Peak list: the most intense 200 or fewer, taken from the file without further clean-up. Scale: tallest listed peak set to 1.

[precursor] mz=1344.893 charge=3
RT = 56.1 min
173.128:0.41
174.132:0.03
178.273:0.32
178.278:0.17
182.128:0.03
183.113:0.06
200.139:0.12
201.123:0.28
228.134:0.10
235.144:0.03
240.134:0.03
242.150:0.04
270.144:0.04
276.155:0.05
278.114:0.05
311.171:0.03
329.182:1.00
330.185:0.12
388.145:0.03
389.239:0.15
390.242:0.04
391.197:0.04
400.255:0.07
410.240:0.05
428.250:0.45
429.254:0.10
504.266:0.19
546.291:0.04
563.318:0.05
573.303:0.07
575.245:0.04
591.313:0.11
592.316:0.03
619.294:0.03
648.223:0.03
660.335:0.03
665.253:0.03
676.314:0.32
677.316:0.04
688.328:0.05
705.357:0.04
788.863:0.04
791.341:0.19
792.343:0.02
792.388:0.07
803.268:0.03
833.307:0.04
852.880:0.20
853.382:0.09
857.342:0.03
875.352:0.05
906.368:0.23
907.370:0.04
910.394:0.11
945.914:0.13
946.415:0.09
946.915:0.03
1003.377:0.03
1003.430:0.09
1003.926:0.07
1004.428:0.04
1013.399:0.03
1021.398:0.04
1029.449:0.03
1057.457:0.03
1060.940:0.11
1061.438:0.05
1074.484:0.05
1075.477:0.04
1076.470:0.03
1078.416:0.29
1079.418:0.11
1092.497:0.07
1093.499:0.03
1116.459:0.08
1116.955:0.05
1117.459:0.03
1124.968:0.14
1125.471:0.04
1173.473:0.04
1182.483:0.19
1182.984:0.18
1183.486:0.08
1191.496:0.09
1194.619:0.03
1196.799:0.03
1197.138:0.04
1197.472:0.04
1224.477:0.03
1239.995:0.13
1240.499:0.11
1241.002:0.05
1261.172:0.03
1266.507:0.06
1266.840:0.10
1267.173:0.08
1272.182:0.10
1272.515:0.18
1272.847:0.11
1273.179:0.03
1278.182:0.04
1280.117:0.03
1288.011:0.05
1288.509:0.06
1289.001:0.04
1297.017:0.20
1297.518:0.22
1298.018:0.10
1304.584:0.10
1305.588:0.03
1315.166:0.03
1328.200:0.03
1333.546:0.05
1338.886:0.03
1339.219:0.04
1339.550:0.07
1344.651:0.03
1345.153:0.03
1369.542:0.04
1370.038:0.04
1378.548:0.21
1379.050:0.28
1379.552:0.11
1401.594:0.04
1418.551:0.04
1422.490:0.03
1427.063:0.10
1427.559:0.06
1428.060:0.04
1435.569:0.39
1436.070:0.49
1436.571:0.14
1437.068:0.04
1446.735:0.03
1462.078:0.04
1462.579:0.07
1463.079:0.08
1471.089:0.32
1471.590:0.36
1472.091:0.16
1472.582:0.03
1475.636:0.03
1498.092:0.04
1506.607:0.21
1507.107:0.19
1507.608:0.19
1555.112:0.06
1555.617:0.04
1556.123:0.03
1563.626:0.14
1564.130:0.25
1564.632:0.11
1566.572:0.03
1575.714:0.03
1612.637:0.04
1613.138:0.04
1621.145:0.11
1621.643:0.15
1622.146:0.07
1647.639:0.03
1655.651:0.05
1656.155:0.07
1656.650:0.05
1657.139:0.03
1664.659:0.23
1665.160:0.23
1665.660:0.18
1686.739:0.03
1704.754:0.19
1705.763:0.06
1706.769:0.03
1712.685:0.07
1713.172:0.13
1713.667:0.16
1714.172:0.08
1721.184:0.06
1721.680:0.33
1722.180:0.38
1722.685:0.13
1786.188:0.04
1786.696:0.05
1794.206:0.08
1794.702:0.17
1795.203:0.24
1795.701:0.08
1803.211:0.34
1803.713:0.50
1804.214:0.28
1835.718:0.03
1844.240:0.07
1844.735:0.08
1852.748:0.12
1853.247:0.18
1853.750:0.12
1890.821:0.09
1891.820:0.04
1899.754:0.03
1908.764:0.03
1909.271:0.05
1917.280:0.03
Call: SIQVYNSN(deam)NAANYNDDQDDADERDLLGDDDGDDLEK
Probability correct: 85%
Could also be: SIQVYNSNN(deam)AANYNDDQDDADERDLLGDDDGDDLEK, 10%
Mods: deamidation on N8 | Formula: C162H242N46O75 | Theoretical neutral mass: 4031.6537 Da | Bond coverage: 32 of 35 | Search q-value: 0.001 | Residues whose order the peaks leave open: S1-I2, R23-D24, E35-K36
Matched peaks for the first candidate:
a2 173.128
a2 isotope 174.132
b2-H2O 183.113
int(QV-CO) 200.139
b2 201.123
int(QV) 228.134
int(IQ) 242.150
y2 276.155
int(YN) 278.114
b3-H2O 311.171
b3 329.182
b3 isotope 330.185
int(SN(deam)NA) 388.145
y3 389.239
y3 isotope 390.242
int(QVY) 391.197
a4 400.255
b4-H2O 410.240
b4 428.250
b4 isotope 429.254
y4 504.266
a5 563.318
b5-H2O 573.303
b5 591.313
b5 isotope 592.316
y5 619.294
y6 676.314
y6 isotope 677.316
b6-NH3 688.328
b6 705.357
y7 791.341
y7 isotope 792.343
b7 792.388
y15++ 852.880
y15++ isotope 853.382
y8 906.368
y8 isotope 907.370
y16++ 910.394
y17++ 945.914
y17++ isotope 946.415
y17++ 2nd isotope 946.915
y9-H2O 1003.377
y18++ 1003.430
y18++ isotope 1003.926
y18++ 2nd isotope 1004.428
y9 1021.398
y19++ 1060.940
y19++ isotope 1061.438
b10-H2O 1074.484
y10 1078.416
y10 isotope 1079.418
b10 1092.497
b10 isotope 1093.499
y20-NH3++ 1116.459
y20-NH3++ isotope 1116.955
y20-NH3++ 2nd isotope 1117.459
y20++ 1124.968
y20++ isotope 1125.471
y21++ 1182.483
y21++ isotope 1182.984
y21++ 2nd isotope 1183.486
y11 1191.496
y22++ 1239.995
y22++ isotope 1240.499
y22++ 2nd isotope 1241.002
y34+++ 1278.182
y23-H2O++ 1288.011
y23-H2O++ isotope 1288.509
y23-H2O++ 2nd isotope 1289.001
y23++ 1297.017
y23++ isotope 1297.518
y23++ 2nd isotope 1298.018
y12 1304.584
y12 isotope 1305.588
precursor-H2O+++ 1338.886
precursor-H2O+++ isotope 1339.219
precursor-H2O+++ 2nd isotope 1339.550
y24-H2O++ 1369.542
y24-H2O++ isotope 1370.038
y24++ 1378.548
y24++ isotope 1379.050
y24++ 2nd isotope 1379.552
y13-H2O 1401.594
y25-NH3++ 1427.063
y25-NH3++ isotope 1427.559
y25-NH3++ 2nd isotope 1428.060
y25++ 1435.569
y25++ isotope 1436.070
y25++ 2nd isotope 1436.571
y25++ 3rd isotope 1437.068
y26-H2O++ 1462.078
y26-H2O++ isotope 1462.579
y26-H2O++ 2nd isotope 1463.079
y26++ 1471.089
y26++ isotope 1471.590
y26++ 2nd isotope 1472.091
y26++ 3rd isotope 1472.582
y27-NH3++ 1498.092
y27++ 1506.607
y27++ isotope 1507.107
y27++ 2nd isotope 1507.608
y28-NH3++ 1555.112
y28-NH3++ isotope 1555.617
y28-NH3++ 2nd isotope 1556.123
y28++ 1563.626
y28++ isotope 1564.130
y28++ 2nd isotope 1564.632
y14 1575.714
y29++ 1621.145
y29++ isotope 1621.643
y29++ 2nd isotope 1622.146
y30-H2O++ 1655.651
y30-H2O++ isotope 1656.155
y30-H2O++ 2nd isotope 1656.650
y30-H2O++ 3rd isotope 1657.139
y30++ 1664.659
y30++ isotope 1665.160
y30++ 2nd isotope 1665.660
y15-H2O 1686.739
y15 1704.754
y15 isotope 1705.763
y15 2nd isotope 1706.769
y31-H2O++ 1712.685
y31++ 1721.680
y31++ isotope 1722.180
y31++ 2nd isotope 1722.685
y32-H2O++ 1794.206
y32-H2O++ isotope 1794.702
y32-H2O++ 2nd isotope 1795.203
y32-H2O++ 3rd isotope 1795.701
y32++ 1803.211
y32++ isotope 1803.713
y32++ 2nd isotope 1804.214
y33-NH3++ 1844.240
y33-NH3++ isotope 1844.735
y33++ 1852.748
y33++ isotope 1853.247
y33++ 2nd isotope 1853.750
y17 1890.821
y17 isotope 1891.820

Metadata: Sample: Saccharomyces cerevisiae. Sample details: run type: fraction series; material: purified MCM2-7 double hexamer-Sld3/Sld7 protein complex; treatment: BS3 crosslinking; dose: 5 mM BS3; extract: tryptic peptides, size exclusion enriched crosslinked peptides; fraction: SEC fraction 8. Digestion protease: trypsin. Acquired on Orbitrap Fusion Lumos.